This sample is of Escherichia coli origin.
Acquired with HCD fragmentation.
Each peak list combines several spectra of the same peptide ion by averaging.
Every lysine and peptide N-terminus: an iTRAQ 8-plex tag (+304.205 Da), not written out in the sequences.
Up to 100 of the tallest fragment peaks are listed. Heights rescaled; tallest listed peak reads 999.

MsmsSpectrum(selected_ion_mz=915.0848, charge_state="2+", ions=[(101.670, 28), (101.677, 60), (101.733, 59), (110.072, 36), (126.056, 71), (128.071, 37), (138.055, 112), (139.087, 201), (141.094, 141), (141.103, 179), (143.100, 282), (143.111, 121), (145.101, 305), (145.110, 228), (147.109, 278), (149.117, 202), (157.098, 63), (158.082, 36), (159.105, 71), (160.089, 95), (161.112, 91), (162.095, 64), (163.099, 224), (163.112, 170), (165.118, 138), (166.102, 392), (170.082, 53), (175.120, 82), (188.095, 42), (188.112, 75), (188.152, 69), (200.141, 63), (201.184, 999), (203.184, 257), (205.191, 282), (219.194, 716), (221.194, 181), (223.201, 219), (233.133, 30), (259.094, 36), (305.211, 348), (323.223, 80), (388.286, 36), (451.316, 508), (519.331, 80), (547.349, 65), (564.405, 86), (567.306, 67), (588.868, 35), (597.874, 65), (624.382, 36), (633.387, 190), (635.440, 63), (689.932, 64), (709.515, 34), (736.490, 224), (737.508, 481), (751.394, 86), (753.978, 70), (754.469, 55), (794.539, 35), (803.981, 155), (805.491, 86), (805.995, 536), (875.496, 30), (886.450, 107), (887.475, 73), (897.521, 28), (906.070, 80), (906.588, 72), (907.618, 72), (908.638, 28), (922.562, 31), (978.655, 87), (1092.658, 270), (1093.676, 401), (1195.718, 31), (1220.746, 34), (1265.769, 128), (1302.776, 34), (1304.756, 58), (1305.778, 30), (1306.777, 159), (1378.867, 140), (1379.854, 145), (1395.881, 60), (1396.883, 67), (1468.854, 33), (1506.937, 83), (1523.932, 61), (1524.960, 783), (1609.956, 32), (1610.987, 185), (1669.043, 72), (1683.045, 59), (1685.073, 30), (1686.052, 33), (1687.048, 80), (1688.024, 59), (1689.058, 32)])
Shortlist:
* KGLADTALK (prob. 0.99)
Taxon: Escherichia coli | Order not shown by the fragments: none
Identified fragments:
y1 +K 451.316
y2 +L 564.405
y3 +A 635.440
y4 +T 736.490
y6 +AD 922.562
y8 +GL 1092.658
b1 +K 737.508
b2 +G 794.539
b3 +L 907.618
b4 +A 978.655
b5 +D 1093.676
b5++ 547.349
b6++ +T 597.874
b7 +A 1265.769
b7++ 633.387
b8 +L 1378.867
b8++ 689.932
b6-H2O++ 588.868
b7-H2O++ 624.382
a1 709.515
prec-H2O++ 906.070
prec-NH3++ 906.588
whole tag 305.211
b8 iso1 1379.854